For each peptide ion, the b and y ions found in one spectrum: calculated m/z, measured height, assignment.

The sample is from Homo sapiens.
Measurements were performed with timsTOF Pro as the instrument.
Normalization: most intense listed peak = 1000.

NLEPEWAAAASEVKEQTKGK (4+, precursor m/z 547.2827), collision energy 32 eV
-----
[1133.616,493] = y10
[1046.584,722] = y9
[917.541,306] = y8
[840.389,417] = b7
[818.473,465] = y7
[769.352,76] = b6
[709.386,153] = y14 2+
[690.378,1000] = y6
[673.867,771] = y13 2+
[638.349,389] = y12 2+
[602.830,708] = y11 2+
[583.272,236] = b5
[567.312,736] = y10 2+
[561.336,76] = y5
[523.796,312] = y9 2+
[433.277,472] = y4
[357.177,514] = b3
-----

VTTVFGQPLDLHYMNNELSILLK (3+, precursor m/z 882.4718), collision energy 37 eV
-----
[1587.856,60] = y13
[1172.622,609] = y20 2+
[1123.088,397] = y19 2+
[1049.554,391] = y18 2+
[1021.043,656] = y17 2+
[957.014,722] = y16 2+
[830.441,424] = b8
[733.388,537] = b7
[605.329,318] = b6
[486.365,749] = y4
[373.281,1000] = y3
-----

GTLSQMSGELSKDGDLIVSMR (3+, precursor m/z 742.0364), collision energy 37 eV
-----
[976.974,189] = y18 2+
[891.388,123] = b9
[803.909,490] = y15 2+
[718.428,104] = y6
[605.344,613] = y5
[393.191,1000] = y3
[306.159,566] = y2
-----

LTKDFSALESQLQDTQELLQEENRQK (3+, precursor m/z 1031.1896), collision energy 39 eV
-----
[1317.654,736] = y22 2+
[1244.120,608] = y21 2+
[1220.616,288] = b11
[1209.605,560] = b21 2+
[1165.085,864] = y19 2+
[1145.084,632] = b20 2+
[1108.543,560] = y18 2+
[1092.557,440] = b10
[1044.543,792] = y8
[1005.525,448] = b9
[879.935,168] = y14 2+
[876.483,648] = b8
[763.398,472] = b7
[605.329,408] = b5
[458.261,1000] = b4
-----

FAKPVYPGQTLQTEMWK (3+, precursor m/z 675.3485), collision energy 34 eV
-----
[1318.646,418] = y11
[1202.657,610] = b11
[1089.573,589] = b10
[1036.513,496] = y8
[988.525,596] = b9
[935.466,575] = y7
[860.466,64] = b8
[822.381,192] = y6
[716.385,64] = b13 2+
[706.392,539] = b6
[694.323,390] = y5
[659.827,1000] = y11 2+
[593.275,64] = y4
[545.290,887] = b10 2+
[543.329,369] = b5
[494.766,326] = b9 2+
[464.233,532] = y3
[333.192,589] = y2
-----

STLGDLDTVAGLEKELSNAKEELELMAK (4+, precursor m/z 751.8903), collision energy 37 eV
-----
[1209.625,386] = y22 2+
[1161.618,474] = y10
[1152.112,430] = y21 2+
[1151.076,781] = b22 2+
[1101.588,790] = y20 2+
[1052.054,447] = y19 2+
[1016.535,614] = y18 2+
[962.486,562] = y8
[902.447,1000] = b9
[866.961,605] = y15 2+
[704.401,807] = y6
[702.330,597] = b7
[700.867,737] = b14 2+
[681.850,763] = y12 2+
[638.334,465] = y11 2+
[587.304,597] = b6
[581.313,903] = y10 2+
[545.794,816] = y9 2+
[474.219,588] = b5
[462.274,474] = y4
[359.193,702] = b4
-----

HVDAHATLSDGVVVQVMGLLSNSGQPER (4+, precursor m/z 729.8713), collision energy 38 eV
-----
[1387.700,364] = y13
[1288.631,383] = y12
[1203.575,208] = b12
[1157.591,71] = y11
[1047.485,480] = b10
[987.485,416] = y9
[965.496,669] = b19 2+
[874.401,455] = y8
[787.369,649] = y7
[765.389,779] = b15 2+
[701.360,571] = b14 2+
[673.326,156] = y6
[651.826,630] = b13 2+
[631.295,390] = b6
[602.291,1000] = b12 2+
[586.294,604] = y5
[552.757,864] = b11 2+
[466.733,487] = b9 2+
[401.214,448] = y3
[212.103,747] = b4 2+
-----

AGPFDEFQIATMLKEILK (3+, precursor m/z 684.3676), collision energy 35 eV
-----
[1434.839,61] = y12
[1287.771,136] = y11
[1159.712,272] = y10
[1046.628,435] = y9
[975.591,136] = y8
[962.018,490] = y16 2+
[913.492,558] = y15 2+
[892.384,367] = b8
[874.543,585] = y7
[839.958,884] = y14 2+
[782.444,564] = y13 2+
[775.390,374] = b14 2+
[764.325,612] = b7
[743.503,503] = y6
[717.923,701] = y12 2+
[630.419,564] = y5
[580.360,1000] = y10 2+
[502.324,61] = y4
[488.214,993] = b5
[373.281,592] = y3
-----

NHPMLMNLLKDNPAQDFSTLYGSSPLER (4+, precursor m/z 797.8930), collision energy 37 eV
-----
[1307.660,604] = b11
[1141.059,703] = b20 2+
[1122.579,587] = y10
[1064.538,174] = b9
[1063.013,413] = y19 2+
[1021.531,628] = y9
[990.477,834] = b17 2+
[916.943,645] = b16 2+
[908.447,1000] = y8
[859.429,529] = b15 2+
[838.370,446] = b7
[795.400,851] = b14 2+
[759.881,686] = b13 2+
[745.384,604] = y7
[736.357,669] = y13 2+
[724.327,149] = b6
[711.355,562] = b12 2+
[688.362,604] = y6
[601.330,165] = y5
[514.298,694] = y4
-----

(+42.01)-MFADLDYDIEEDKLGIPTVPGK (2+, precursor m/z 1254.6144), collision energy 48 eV
-----
[1627.683,64] = b13
[1382.753,390] = y13
[1013.392,241] = b8
[898.365,262] = b7
[768.461,482] = y8
[735.302,383] = b6
[620.275,1000] = b5
[598.356,646] = y6
[507.191,752] = b4
[400.255,511] = y4
-----